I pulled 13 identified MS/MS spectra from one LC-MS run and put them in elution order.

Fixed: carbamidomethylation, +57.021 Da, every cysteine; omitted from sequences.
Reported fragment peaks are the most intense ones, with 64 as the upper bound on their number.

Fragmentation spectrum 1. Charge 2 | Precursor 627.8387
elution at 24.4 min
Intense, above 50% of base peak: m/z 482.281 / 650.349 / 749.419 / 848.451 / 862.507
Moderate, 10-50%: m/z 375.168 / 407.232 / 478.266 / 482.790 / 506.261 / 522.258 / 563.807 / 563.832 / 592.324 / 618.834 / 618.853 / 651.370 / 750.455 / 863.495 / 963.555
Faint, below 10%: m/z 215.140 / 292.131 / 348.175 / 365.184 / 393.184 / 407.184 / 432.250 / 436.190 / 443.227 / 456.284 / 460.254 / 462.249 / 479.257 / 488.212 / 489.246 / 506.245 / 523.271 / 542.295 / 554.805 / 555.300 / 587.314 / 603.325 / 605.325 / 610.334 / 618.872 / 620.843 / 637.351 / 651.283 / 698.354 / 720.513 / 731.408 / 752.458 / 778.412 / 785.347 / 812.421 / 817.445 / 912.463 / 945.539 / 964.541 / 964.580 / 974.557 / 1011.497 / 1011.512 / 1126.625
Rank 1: AGYTLVKDYPK
Confidence: confident
PTMs: none
Mass error: -2.2 ppm
Explained intensity: 69%
Backbone bonds with an ion: 9 of 10
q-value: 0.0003
From protein: Hemopexin (HPX, Q3SZV7)
Precursor neutral mass: 1253.663 Da
Order not fixed by the main ion series: P10-K11
Interpreted peaks: 215.140 -> internal TL | 292.131 -> b3 | 365.184 -> a4 | 375.168 -> b4-H2O | 393.184 -> b4 | 407.232 -> y3 | 456.284 -> internal LVKD | 478.266 -> a5 | 482.281 -> y8 2+ | 506.261 -> b5 | 522.258 -> y4 | 554.805 -> y9-H2O 2+ | 555.300 -> y9-NH3 2+ | 563.807 -> y9 2+ | 587.314 -> b6-H2O | 592.324 -> y10 2+ | 605.325 -> b6 | 618.834 -> p-H2O 2+ | 650.349 -> y5 | 731.408 -> y6-H2O | 749.419 -> y6 | 848.451 -> b8 | 862.507 -> y7 | 945.539 -> y8-H2O | 963.555 -> y8 | 1011.512 -> b9 | 1126.625 -> y9

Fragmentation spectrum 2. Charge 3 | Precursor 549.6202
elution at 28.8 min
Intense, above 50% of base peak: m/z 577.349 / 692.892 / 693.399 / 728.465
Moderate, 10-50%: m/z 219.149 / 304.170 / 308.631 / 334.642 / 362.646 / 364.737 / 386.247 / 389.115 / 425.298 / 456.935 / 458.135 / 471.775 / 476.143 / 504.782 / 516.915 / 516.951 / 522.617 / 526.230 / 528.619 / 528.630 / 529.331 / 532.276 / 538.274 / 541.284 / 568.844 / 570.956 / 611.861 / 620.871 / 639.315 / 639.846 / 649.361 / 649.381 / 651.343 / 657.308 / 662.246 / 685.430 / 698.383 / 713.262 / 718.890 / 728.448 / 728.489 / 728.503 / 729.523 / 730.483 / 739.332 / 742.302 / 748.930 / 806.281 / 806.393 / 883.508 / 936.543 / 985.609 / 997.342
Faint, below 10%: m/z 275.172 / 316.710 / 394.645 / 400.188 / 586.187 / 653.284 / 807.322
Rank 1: DM[Oxidation]SGSPASGIPVKVSAK
Confidence: probable
PTMs: oxidation on M2
Mass error: +2.6 ppm
Explained intensity: 39%
Backbone bonds with an ion: 6 of 16
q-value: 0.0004
From protein: Complement component 4A (C4A, A0AAA9S3H4)
Precursor neutral mass: 1645.839 Da
Order not fixed by the main ion series: D1-M2, P6-A7, S8-I10, P11-K17
Interpreted peaks: 364.737 -> y7 2+ | 386.247 -> y4-H2O | 389.115 -> b4-H2O | 476.143 -> b5-H2O | 568.844 -> y12-NH3 2+ | 577.349 -> y12 2+ | 611.861 -> y13-H2O 2+ | 620.871 -> y13 2+ | 649.381 -> y14 2+ | 662.246 -> b7 | 692.892 -> y15 2+ | 693.399 -> y15 2+ isotope | 728.465 -> y7 | 742.302 -> b9-CH4SO | 985.609 -> y10

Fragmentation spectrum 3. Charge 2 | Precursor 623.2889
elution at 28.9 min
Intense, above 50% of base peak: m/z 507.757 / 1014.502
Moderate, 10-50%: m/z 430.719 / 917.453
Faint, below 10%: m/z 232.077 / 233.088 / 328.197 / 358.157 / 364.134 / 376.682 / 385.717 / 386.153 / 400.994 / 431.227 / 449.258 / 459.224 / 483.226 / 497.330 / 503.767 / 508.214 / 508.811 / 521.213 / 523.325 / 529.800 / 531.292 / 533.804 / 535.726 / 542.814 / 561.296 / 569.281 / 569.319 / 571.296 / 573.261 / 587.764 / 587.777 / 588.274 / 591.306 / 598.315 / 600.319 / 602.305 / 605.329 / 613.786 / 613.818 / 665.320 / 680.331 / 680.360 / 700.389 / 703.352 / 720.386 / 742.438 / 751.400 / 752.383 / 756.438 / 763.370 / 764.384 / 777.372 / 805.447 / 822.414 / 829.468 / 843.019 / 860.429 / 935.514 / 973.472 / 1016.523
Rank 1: ACPGPYYVYR
Confidence: confident
PTMs: only the fixed ones
Mass error: -1.3 ppm
Explained intensity: 70%
Backbone bonds with an ion: 6 of 9
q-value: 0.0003
From protein: Glycoprotein 2 (GP2, F1N726)
Precursor neutral mass: 1244.563 Da
Order not fixed by the main ion series: Y7-R10
Interpreted peaks: 232.077 -> b2 | 358.157 -> a4 | 386.153 -> b4 | 430.719 -> y6 2+ | 459.224 -> y7 2+ | 507.757 -> y8 2+ | 587.777 -> y9 2+ | 600.319 -> y4 | 763.370 -> y5 | 860.429 -> y6 | 917.453 -> y7 | 1014.502 -> y8

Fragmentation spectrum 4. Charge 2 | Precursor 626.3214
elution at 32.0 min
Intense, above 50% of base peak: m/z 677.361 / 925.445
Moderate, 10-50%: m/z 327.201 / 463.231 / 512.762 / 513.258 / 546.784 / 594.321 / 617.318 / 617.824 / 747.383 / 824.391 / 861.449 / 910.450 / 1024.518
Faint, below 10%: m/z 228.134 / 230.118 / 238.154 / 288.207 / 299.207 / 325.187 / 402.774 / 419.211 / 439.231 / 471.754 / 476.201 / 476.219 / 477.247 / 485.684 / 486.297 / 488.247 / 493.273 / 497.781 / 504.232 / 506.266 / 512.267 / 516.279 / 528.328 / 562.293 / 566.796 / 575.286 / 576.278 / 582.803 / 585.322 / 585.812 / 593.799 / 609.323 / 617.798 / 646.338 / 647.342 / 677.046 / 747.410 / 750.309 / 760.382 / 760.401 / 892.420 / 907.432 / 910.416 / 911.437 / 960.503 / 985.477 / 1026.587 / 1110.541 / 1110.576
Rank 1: AGVVTM[Oxidation]PEYLR
Confidence: confident
PTMs: oxidation on M6
Mass error: -3.7 ppm
Explained intensity: 61%
Backbone bonds with an ion: 6 of 10
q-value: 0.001
Precursor neutral mass: 1250.628 Da
Order not fixed by the main ion series: A1-G2, P7-Y9, L10-R11
Interpreted peaks: 228.134 -> b3 | 288.207 -> y2 | 299.207 -> a4 | 327.201 -> b4 | 463.231 -> y7 2+ | 512.762 -> y8 2+ | 562.293 -> y9 2+ | 575.286 -> b6 | 594.321 -> p-CH4SO 2+ | 617.318 -> p-H2O 2+ | 617.798 -> p-NH3 2+ | 617.824 -> p-H2O 2+ isotope | 677.361 -> y5 | 760.401 -> y6-CH4SO | 824.391 -> y6 | 861.449 -> y7-CH4SO | 907.432 -> y7-H2O | 925.445 -> y7 | 1024.518 -> y8

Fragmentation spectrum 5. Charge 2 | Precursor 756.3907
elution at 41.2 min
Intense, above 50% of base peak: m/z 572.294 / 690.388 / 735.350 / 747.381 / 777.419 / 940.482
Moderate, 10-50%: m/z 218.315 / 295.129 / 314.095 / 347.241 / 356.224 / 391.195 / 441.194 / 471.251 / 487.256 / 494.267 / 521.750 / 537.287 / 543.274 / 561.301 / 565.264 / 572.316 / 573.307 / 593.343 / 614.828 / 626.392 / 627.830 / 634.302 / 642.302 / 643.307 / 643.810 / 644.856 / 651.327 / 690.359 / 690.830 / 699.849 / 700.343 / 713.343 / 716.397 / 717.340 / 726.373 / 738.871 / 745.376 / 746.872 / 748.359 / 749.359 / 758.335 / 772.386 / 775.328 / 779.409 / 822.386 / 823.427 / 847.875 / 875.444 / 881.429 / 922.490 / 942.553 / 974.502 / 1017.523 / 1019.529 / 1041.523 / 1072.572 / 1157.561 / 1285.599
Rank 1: LLEDTYSPVM[Oxidation]VTK
Confidence: confident
PTMs: oxidation on M10
Mass error: +5.3 ppm
Explained intensity: 52%
Backbone bonds with an ion: 9 of 12
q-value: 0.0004
From protein: Xaa-Pro aminopeptidase 2 (XPNPEP2, E1B735)
Precursor neutral mass: 1510.767 Da
Order not fixed by the main ion series: M10-K13
Interpreted peaks: 356.224 -> b3 | 471.251 -> b4 | 494.267 -> y4 | 572.294 -> b5 | 593.343 -> y5 | 626.392 -> y6-CH4SO | 634.302 -> y11-H2O 2+ | 643.307 -> y11 2+ | 690.388 -> y6 | 690.830 -> y12-H2O 2+ | 699.849 -> y12 2+ | 717.340 -> b6-H2O | 735.350 -> b6 | 747.381 -> p-H2O 2+ | 777.419 -> y7 | 822.386 -> b7 | 940.482 -> y8 | 1041.523 -> y9 | 1285.599 -> y11

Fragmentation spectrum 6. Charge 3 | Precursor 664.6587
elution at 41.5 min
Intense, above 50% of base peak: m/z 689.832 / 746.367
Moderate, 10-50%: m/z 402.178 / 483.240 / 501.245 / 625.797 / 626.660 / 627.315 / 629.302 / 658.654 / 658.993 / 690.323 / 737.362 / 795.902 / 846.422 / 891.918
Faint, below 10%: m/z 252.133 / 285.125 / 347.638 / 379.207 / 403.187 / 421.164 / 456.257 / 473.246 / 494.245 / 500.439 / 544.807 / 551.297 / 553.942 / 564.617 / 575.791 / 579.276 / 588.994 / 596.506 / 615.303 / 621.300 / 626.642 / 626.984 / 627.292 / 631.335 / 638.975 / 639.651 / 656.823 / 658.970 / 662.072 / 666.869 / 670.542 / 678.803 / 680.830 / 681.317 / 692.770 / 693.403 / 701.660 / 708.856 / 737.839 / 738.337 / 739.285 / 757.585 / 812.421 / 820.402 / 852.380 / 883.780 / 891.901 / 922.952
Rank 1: GGWTVIQNRQDGSVDFGR
Confidence: confident
PTMs: none
Mass error: -3.3 ppm
Explained intensity: 60%
Backbone bonds with an ion: 11 of 17
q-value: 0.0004
From protein: Fibrinogen beta chain (FGB, P02676)
Precursor neutral mass: 1990.954 Da
Order not fixed by the main ion series: N8-Q10, S13-V14, F16-R18
Interpreted peaks: 379.207 -> y3 | 402.178 -> b4 | 483.240 -> b5-H2O | 494.245 -> y4 | 501.245 -> b5 | 564.617 -> y15 3+ | 625.797 -> y11 2+ | 626.642 -> y16 3+ | 656.823 -> b12 2+ | 658.654 -> p-H2O 3+ | 658.993 -> p-NH3 3+ | 680.830 -> y12-H2O 2+ | 681.317 -> y12-NH3 2+ | 689.832 -> y12 2+ | 737.362 -> y7 | 746.367 -> y13 2+ | 795.902 -> y14 2+ | 846.422 -> y15 2+ | 852.380 -> y8

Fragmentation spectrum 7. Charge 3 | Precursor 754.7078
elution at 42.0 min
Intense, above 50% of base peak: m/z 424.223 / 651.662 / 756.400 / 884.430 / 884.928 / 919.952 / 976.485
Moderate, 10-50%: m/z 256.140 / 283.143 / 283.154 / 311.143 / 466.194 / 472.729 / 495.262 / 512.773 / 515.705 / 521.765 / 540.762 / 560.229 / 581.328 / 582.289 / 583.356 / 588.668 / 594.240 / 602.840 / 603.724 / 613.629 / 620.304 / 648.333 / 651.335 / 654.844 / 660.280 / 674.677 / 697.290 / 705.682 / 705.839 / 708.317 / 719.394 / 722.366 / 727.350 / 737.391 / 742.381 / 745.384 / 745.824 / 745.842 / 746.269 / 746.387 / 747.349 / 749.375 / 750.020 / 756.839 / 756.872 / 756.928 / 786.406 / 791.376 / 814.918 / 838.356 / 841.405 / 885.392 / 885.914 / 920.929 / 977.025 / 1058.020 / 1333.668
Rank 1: FYLASVESADFKNAAEESRK
Confidence: probable
PTMs: none
Mass error: +2.3 ppm
Explained intensity: 42%
Backbone bonds with an ion: 7 of 19
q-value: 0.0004
Precursor neutral mass: 2261.102 Da
Order not fixed by the main ion series: E7-A15, E16-K20
Interpreted peaks: 283.143 -> a2 | 311.143 -> b2 | 424.223 -> b3 | 495.262 -> b4 | 582.289 -> b5 | 648.333 -> y5 | 705.682 -> y19 3+ | 791.376 -> y14 2+ | 884.430 -> y16 2+ | 884.928 -> y16 2+ isotope | 919.952 -> y17 2+ | 976.485 -> y18 2+ | 1058.020 -> y19 2+

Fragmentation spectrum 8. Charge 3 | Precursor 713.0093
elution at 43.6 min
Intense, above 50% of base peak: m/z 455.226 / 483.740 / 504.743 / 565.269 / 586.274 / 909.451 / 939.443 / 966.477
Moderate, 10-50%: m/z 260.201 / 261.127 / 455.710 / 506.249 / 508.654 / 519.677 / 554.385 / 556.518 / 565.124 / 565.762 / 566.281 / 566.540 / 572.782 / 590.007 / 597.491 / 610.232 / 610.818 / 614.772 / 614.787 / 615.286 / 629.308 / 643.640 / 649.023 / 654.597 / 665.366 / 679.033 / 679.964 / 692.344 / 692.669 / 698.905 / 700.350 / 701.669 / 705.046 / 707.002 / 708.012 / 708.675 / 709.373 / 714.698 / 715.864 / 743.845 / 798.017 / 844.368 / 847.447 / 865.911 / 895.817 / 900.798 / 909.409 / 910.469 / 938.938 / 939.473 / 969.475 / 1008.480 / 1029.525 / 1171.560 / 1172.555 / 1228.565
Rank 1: LM[Oxidation]FDRTEVYGPM[Oxidation]QNYLK
Confidence: probable
PTMs: oxidation on M2 and oxidation on M12
Mass error: +1.9 ppm
Explained intensity: 47%
Backbone bonds with an ion: 7 of 16
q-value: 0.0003
From protein: Aminopeptidase N (ANPEP, P79098)
Precursor neutral mass: 2136.006 Da
Order not fixed by the main ion series: L1-M2, F3-E7, P11-M12, Q13-Y15, L16-K17
Interpreted peaks: 260.201 -> y2 | 261.127 -> b2 | 455.226 -> y7 2+ | 483.740 -> y8 2+ | 504.743 -> b8 2+ | 565.269 -> y9 2+ | 586.274 -> b9 2+ | 614.787 -> b10 2+ | 615.286 -> b10 2+ isotope | 665.366 -> y5 | 707.002 -> p-H2O 3+ | 909.409 -> b7 | 909.451 -> y7 | 938.938 -> y15 2+ | 966.477 -> y8 | 1008.480 -> b8 | 1171.560 -> b9 | 1228.565 -> b10

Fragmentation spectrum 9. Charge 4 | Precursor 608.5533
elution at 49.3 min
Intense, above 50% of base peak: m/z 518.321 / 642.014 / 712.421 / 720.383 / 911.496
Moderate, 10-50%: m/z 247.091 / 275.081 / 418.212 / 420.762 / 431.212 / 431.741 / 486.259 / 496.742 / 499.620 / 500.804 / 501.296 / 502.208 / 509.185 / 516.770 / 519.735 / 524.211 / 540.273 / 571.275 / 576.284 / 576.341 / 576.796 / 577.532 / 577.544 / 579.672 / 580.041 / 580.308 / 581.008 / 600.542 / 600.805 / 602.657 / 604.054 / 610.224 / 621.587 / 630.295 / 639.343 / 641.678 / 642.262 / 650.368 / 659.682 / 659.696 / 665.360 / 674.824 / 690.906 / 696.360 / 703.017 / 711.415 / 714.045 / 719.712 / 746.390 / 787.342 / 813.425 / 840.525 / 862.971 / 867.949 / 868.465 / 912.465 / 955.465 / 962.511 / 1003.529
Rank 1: NCYATPTEDKTDPVKYFIIR
Confidence: probable
PTMs: only the fixed ones
Mass error: -2.0 ppm
Explained intensity: 39%
Backbone bonds with an ion: 8 of 19
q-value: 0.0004
From protein: Glycoprotein 2 (GP2, F1N726)
Precursor neutral mass: 2430.184 Da
Order not fixed by the main ion series: T7-D12, P13-K15, Y16-R20
Interpreted peaks: 247.091 -> a2 | 275.081 -> b2 | 509.185 -> b4 | 518.321 -> y8 2+ | 571.275 -> internal PTEDK | 580.041 -> y19 4+ | 604.054 -> p-H2O 4+ | 610.224 -> b5 | 641.678 -> y16 3+ | 642.014 -> y16 3+ isotope | 665.360 -> y17 3+ | 711.415 -> y5 | 719.712 -> y18 3+ | 862.971 -> y14 2+ | 911.496 -> y15 2+

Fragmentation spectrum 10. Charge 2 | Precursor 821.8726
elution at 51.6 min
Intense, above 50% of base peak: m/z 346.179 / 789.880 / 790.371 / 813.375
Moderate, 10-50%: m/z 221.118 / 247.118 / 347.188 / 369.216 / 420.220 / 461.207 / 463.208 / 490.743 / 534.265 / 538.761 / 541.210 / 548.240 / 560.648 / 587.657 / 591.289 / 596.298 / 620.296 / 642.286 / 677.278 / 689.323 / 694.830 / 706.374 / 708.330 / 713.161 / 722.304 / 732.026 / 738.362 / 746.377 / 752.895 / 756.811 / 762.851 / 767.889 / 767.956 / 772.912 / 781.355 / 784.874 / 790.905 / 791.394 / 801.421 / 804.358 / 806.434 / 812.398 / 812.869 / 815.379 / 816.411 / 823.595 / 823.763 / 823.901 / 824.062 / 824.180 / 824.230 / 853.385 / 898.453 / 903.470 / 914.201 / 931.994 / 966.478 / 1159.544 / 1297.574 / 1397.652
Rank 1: M[Oxidation]VVDSELDFGNSWK
Confidence: confident
PTMs: oxidation on M1
Mass error: -2.3 ppm
Explained intensity: 34%
Backbone bonds with an ion: 9 of 13
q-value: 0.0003
Precursor neutral mass: 1641.731 Da
Order not fixed by the main ion series: M1-V3, S12-K14
Interpreted peaks: 346.179 -> b3 | 420.220 -> y3 | 461.207 -> b4 | 534.265 -> y4 | 548.240 -> b5 | 591.289 -> y5 | 677.278 -> b6 | 738.362 -> y6 | 789.880 -> p-CH4SO 2+ | 790.371 -> b7 | 812.869 -> p-H2O 2+ | 813.375 -> p-NH3 2+ | 853.385 -> y7 | 966.478 -> y8 | 1297.574 -> y11

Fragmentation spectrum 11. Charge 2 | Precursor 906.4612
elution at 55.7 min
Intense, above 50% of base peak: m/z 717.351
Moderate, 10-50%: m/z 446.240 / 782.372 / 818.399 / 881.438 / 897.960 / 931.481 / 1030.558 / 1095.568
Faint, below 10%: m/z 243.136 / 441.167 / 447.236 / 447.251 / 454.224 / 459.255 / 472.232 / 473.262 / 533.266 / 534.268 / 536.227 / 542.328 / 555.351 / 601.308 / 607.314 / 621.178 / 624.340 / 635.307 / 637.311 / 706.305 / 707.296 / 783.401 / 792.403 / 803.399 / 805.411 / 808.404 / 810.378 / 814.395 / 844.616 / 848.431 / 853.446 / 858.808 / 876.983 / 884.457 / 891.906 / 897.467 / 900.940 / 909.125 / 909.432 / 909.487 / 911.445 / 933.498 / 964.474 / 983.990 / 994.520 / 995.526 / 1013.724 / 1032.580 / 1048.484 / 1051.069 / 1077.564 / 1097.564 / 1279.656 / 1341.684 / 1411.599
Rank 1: ALGTEYFVLTPSSPSSR
Confidence: confident
PTMs: none
Mass error: -1.3 ppm
Explained intensity: 64%
Backbone bonds with an ion: 9 of 16
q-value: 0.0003
From protein: Fc gamma binding protein (FCGBP, A0AAA9SGY6)
Precursor neutral mass: 1810.908 Da
Order not fixed by the main ion series: A1-L2, G3-E5, P11-S12, P14-R17
Interpreted peaks: 446.240 -> y4 | 454.224 -> b5-H2O | 472.232 -> b5 | 533.266 -> y5 | 635.307 -> b6 | 717.351 -> y7 | 782.372 -> b7 | 814.395 -> y15 2+ | 818.399 -> y8 | 853.446 -> a8 | 881.438 -> b8 | 931.481 -> y9 | 994.520 -> b9 | 995.526 -> b9 isotope | 1030.558 -> y10 | 1077.564 -> b10-H2O | 1095.568 -> b10 | 1279.656 -> b12

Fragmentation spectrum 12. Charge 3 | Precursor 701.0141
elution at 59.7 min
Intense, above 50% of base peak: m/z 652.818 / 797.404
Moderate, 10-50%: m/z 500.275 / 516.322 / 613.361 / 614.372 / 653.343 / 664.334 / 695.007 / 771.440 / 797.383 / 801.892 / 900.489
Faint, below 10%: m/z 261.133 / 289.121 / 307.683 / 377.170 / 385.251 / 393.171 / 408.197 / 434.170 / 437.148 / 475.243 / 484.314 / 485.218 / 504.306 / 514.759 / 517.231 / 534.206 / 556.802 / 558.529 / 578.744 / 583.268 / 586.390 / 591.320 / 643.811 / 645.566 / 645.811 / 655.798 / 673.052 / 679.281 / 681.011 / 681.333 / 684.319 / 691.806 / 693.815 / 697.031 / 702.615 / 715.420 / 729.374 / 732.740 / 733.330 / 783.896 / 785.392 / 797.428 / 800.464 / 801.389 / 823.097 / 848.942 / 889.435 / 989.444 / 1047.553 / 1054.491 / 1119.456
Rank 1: ITGLDPAEPCFEGTPELVR
Confidence: probable
PTMs: only the fixed ones
Mass error: +0.3 ppm
Explained intensity: 48%
Backbone bonds with an ion: 8 of 18
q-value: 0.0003
Precursor neutral mass: 2100.020 Da
Order not fixed by the main ion series: I1-L4, P6-E8, P9-C10, G13-T14, E16-R19
Interpreted peaks: 385.251 -> b4 | 437.148 -> internal CFE | 500.275 -> b5 | 516.322 -> y4 | 534.206 -> internal EPCF | 613.361 -> y5 | 643.811 -> y11-H2O 2+ | 652.818 -> y11 2+ | 695.007 -> p-H2O 3+ | 771.440 -> y7 | 797.404 -> b8 | 801.389 -> y14 2+ | 900.489 -> y8 | 1047.553 -> y9 | 1054.491 -> b10

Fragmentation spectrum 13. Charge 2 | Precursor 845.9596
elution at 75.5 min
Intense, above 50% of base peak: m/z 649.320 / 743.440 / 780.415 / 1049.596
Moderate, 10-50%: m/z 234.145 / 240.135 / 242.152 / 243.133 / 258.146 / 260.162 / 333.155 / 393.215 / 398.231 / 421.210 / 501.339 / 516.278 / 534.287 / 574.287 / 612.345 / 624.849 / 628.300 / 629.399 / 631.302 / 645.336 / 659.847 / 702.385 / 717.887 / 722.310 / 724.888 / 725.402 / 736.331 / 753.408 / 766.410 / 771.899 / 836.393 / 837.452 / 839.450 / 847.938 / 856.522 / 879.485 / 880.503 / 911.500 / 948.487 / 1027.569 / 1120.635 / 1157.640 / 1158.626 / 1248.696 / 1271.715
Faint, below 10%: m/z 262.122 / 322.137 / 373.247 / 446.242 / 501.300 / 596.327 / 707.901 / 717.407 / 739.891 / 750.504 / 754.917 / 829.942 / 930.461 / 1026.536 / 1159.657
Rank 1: VSAYIDWINQKLQL
Confidence: confident
PTMs: none
Mass error: -2.6 ppm
Explained intensity: 49%
Backbone bonds with an ion: 11 of 13
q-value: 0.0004
From protein: Chymotrypsin-C (CTRC, Q7M3E1)
Precursor neutral mass: 1689.905 Da
Order not fixed by the main ion series: V1-A3
Interpreted peaks: 240.135 -> b3-H2O | 242.152 -> y2-H2O | 243.133 -> y2-NH3 | 258.146 -> b3 | 260.162 -> y2 | 373.247 -> y3 | 393.215 -> a4 | 421.210 -> b4 | 501.339 -> y4 | 516.278 -> b5-H2O | 534.287 -> b5 | 629.399 -> y5 | 631.302 -> b6-H2O | 649.320 -> b6 | 659.847 -> b11 2+ | 717.407 -> y11 2+ | 743.440 -> y6 | 771.899 -> b13-NH3 2+ | 780.415 -> b13 2+ | 837.452 -> p-NH3 2+ | 856.522 -> y7 | 930.461 -> b8-H2O | 948.487 -> b8 | 1157.640 -> y9

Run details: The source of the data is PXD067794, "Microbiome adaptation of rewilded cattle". Sample origin: Bos taurus. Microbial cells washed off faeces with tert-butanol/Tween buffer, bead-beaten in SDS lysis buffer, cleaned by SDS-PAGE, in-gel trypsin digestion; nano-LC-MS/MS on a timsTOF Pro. Experimental condition: material: feces; setting: rewilded free-ranging herd, forest and coastal foraging; extract: microbial cell protein, in-gel tryptic digest. For digestion, trypsin was used. The instrument in this experiment was timsTOF Pro.